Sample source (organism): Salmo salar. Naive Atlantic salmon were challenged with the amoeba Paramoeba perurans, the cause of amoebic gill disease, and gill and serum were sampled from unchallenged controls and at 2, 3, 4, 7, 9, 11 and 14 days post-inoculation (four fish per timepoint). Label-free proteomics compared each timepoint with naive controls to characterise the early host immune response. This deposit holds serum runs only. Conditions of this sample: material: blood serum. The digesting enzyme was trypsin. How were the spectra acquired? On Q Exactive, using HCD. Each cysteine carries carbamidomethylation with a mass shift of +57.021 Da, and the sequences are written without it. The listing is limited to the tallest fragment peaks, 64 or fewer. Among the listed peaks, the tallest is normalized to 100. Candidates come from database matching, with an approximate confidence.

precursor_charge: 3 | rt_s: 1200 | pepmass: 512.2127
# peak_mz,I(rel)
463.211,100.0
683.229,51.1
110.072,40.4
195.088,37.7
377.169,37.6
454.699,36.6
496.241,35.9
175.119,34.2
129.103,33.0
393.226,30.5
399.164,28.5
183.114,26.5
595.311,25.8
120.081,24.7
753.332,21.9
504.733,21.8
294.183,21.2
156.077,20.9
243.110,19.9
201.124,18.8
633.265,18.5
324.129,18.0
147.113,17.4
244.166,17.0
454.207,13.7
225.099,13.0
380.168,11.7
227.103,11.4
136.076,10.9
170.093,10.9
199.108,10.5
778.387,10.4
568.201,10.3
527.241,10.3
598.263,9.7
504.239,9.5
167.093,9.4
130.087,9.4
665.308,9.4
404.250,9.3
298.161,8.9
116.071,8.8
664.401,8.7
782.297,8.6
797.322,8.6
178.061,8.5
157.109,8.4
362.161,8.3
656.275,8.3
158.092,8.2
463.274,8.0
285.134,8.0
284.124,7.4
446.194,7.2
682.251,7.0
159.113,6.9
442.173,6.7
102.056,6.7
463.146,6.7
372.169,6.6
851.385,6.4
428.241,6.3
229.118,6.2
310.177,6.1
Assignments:
ion	m/z
y1 +H	156.08
y2 +S	243.11
y3 +H	380.17
y4 +F	527.24
y5 +E	656.28
y6 +P	753.33
y6++	377.17
b2 +GH	195.09
b3 +E	324.13
b5 +ED	568.20
b6 +D	683.23
b7 +V	782.30
y2-H2O	225.10
y3-H2O	362.16
a2	167.09
int(FHS)	372.17
int(PEFHS)	598.26
E immonium	102.06
H immonium	110.07
F immonium	120.08
Potential peptides:
#1 GHEEDDVPEFHSH (confidence 99%)
Mods: none
Source protein: Fibrinogen alpha chain (LOC106578169, A0A1S3N9Y0)
Protein positions: 468-480
Observed mass: 1533.616 Da
Peptide ends: one end was not made by the enzyme